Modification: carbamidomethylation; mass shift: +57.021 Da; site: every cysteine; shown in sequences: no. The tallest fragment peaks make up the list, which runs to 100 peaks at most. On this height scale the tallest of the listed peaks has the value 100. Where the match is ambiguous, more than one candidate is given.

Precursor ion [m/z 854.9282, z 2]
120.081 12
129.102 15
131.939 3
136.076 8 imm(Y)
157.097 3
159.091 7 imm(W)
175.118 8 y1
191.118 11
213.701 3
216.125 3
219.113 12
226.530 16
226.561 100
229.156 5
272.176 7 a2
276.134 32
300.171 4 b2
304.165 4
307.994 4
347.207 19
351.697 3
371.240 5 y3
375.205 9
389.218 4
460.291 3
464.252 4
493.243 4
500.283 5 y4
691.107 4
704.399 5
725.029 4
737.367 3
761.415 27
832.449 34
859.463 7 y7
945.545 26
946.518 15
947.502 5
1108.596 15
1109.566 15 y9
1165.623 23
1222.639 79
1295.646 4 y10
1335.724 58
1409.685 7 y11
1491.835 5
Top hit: WINWYSPYVEPVR
Est. probability: 0.90
Close rivals: nothing close
PTMs: none; Monoisotopic mass: 1707.8409 Da; Mass error: +0.5 ppm; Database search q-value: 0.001; From protein: Alpha/beta hydrolase (CBS1_10135, A0ABX5QUS2); Location: 178-190; Stretches of unproven order: W1-I2, Y5-S6, P7-V9, P11-V12
Likely interfering peptide: AFGVLGGYIAGSETLVR, charge 2, m/z 855.46; its peaks: b2 219.113, b3 276.134, b4 375.205, y6 704.399, y7 761.415, y8 832.449, y10 1108.596, y11 1165.623, y12 1222.639, y13 1335.724

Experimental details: Species of origin: Fervidobacterium changbaicum. The sample: strain: CBS-1; genome: CP026721. The protein sample was treated with trypsin for digestion. The experiment used Orbitrap Exploris 480 as its mass spectrometer.